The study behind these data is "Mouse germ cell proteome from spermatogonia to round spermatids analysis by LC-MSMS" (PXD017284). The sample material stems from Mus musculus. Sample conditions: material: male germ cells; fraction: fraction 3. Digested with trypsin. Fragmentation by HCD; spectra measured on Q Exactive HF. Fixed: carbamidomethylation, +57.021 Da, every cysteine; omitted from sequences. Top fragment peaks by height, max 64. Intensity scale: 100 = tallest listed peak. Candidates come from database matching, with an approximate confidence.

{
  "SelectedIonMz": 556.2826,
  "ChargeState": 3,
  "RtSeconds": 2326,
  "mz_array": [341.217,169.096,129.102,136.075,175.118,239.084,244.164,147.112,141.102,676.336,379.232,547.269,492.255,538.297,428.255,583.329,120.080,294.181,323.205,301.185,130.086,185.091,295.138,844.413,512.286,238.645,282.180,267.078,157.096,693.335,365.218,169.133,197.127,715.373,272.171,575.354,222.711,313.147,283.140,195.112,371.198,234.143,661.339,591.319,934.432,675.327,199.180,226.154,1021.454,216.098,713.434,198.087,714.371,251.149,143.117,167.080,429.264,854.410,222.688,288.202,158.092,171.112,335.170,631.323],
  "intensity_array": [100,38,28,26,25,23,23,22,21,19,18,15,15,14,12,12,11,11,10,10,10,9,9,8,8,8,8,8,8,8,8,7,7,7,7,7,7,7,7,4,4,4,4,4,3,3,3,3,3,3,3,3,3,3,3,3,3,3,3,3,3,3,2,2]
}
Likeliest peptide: PAIPPVASSTDM[Oxidation]LHSK (confident)
Modifications: oxidation on M12
Chemical formula: C72H119N19O24S
Cleavages seen: 10 of 15
Species: Mus musculus
Interpreted peaks: y(1)-H2O (129.102) | y(1)-NH3 (130.086) | a(2) (141.102) | y(1) (147.112) | b(2) (169.096) | y(2) (234.143) | b(3) (282.180) | internal-PPV (294.181) | internal-PPVA (365.218) | y(3) (371.198) | b(4) (379.232) | b(6) (575.354) | y(5) (631.323) | y(13)-CH4SO 2+ (661.339) | y(13) 2+ (693.335) | y(8) (934.432) | y(9) (1021.454)